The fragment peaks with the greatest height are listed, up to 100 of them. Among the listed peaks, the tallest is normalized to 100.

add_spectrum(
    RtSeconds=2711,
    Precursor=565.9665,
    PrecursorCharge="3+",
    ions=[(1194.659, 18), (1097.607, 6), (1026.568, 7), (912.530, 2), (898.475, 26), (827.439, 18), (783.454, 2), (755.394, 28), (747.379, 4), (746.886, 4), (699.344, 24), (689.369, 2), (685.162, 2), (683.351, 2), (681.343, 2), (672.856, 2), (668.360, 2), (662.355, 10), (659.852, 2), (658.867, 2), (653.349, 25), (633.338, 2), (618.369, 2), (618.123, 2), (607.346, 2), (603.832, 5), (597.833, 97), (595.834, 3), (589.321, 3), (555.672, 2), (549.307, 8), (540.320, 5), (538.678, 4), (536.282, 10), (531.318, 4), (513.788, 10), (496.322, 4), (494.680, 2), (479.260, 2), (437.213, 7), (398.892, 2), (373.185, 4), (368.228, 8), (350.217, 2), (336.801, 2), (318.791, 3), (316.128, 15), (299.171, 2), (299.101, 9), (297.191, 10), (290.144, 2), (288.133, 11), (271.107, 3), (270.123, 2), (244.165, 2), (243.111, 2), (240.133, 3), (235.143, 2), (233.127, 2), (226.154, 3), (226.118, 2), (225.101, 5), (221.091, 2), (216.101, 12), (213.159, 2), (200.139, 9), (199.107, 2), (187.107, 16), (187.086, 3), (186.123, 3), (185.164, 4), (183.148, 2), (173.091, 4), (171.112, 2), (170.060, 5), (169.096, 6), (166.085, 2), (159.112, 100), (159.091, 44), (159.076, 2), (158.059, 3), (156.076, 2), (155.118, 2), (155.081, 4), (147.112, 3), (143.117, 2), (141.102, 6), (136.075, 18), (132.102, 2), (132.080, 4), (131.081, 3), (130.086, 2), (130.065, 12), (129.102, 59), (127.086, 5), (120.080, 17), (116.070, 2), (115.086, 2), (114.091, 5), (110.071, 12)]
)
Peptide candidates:
* SVWEPAKAKYVFRD, confident
Mods: none
Protein: Complement C1s subcomponent (C1S, P09871)
Species: Homo sapiens
Peak labels:
120.080 imm. F
136.075 imm. Y
159.091 imm. W
159.112 a2
169.096 b2-H2O
187.107 b2
200.139 int AK
288.133 int WE-CO
290.144 y2
297.191 int PAK
316.128 int WE
368.228 int PAKA
373.185 b3
437.213 y3
496.322 int PAKAK
513.788 y8 2+
536.282 y4
549.307 y9 2+
589.321 y10-NH3 2+
597.833 y10 2+
653.349 y11-H2O 2+
662.355 y11 2+
699.344 y5
746.886 y12-NH3 2+
755.394 y12 2+
827.439 y6
898.475 y7
1026.568 y8
1097.607 y9
1194.659 y10

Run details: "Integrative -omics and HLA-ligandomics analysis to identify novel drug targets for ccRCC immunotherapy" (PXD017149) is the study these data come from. Source organism: Homo sapiens. Conditions of this sample: material: tumor tissue; clinical group: clear cell renal cell carcinoma; extract: HLA class II peptides (Tü39 and L243 immunoprecipitation). The spectra come from peptides that were not subjected to protease digestion. Instrument used: LTQ Orbitrap. Fragmentation used: HCD.